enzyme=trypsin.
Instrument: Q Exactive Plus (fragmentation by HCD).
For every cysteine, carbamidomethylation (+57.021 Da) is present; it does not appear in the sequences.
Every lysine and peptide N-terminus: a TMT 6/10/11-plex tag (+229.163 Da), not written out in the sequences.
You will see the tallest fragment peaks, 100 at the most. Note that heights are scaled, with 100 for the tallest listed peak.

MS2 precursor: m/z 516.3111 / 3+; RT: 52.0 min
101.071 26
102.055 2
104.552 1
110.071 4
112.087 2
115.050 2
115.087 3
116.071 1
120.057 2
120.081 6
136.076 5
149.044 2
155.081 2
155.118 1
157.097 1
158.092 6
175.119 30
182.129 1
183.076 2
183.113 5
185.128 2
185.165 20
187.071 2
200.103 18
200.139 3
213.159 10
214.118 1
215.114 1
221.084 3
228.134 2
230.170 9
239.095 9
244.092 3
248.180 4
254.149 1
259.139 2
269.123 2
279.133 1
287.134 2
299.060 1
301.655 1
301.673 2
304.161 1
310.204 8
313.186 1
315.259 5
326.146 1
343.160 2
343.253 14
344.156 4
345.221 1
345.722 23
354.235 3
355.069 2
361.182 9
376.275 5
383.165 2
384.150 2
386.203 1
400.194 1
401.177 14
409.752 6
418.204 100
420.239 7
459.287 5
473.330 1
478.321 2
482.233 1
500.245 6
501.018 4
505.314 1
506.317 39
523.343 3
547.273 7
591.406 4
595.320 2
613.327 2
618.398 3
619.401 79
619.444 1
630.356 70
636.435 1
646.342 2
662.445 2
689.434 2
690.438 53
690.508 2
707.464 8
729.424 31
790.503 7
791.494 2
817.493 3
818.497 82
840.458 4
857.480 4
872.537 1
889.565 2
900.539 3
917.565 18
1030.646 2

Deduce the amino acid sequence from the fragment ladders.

A precursor at m/z 516.3111 with charge 3+ means a neutral mass of 1545.911 Da.

Start at 19.018 (water plus a proton) and follow the y series from the C-terminus:
y1 175.119: +156.101 = R
y2 304.161: +129.042 = E
y3 361.182: +57.021 = G
y4 418.204: +57.022 = G
y6 630.356: +212.152 = a gap that fits L/I + V (order open)
y7 729.424: +99.068 = V
y8 857.480: +128.056 = Q
Between the last y ion and the whole peptide (MH+): 689.44 = a gap that this step does not resolve

The b ions, taken from the N-terminus, build up from a proton (1.007):
b1 343.253: +342.246 = L/I with the terminal +229.16
b2 506.317: +163.064 = Y
b3 619.401: +113.084 = L/I
b4 690.438: +71.037 = A
b5 818.497: +128.059 = Q
b6 917.565: +99.068 = V
b7 1030.646: +113.081 = L/I

From b 1030.646, y 418.204 and the neutral mass: 99.08 = V

The matched peptide reads IYLAQVLVGGER and has a calculated mass of 1545.908 Da. Note that the steps do not separate L from I.

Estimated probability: 0.99
Interpreted peaks:
  101.071 immonium Q
  102.055 immonium E
  112.087 immonium R-NH3
  115.050 GG internal
  136.076 immonium Y
  157.097 VG internal
  158.092 y1-NH3
  175.119 y1
  185.128 LA internal
  185.165 VL-CO internal
  187.071 GE internal
  200.103 AQ internal
  200.139 QV-CO internal
  213.159 VL internal
  214.118 VGG internal
  228.134 QV internal
  230.170 tag ion
  244.092 GGE internal
  259.139 y5++
  287.134 y2-NH3
  304.161 y2
  313.186 LAQ internal
  315.259 a1
  343.160 VGGE internal
  343.253 b1
  344.156 y3-NH3
  361.182 y3
  400.194 y4-H2O
  401.177 y4-NH3
  418.204 y4
  420.239 y8-H2O++
  478.321 a2
  500.245 y5-NH3
  506.317 b2
  591.406 a3
  613.327 y6-NH3
  619.401 b3
  630.356 y6
  662.445 a4
  690.438 b4
  729.424 y7
  790.503 a5
  818.497 b5
  840.458 y8-NH3
  857.480 y8
  889.565 a6
  900.539 b6-NH3
  917.565 b6
  1030.646 b7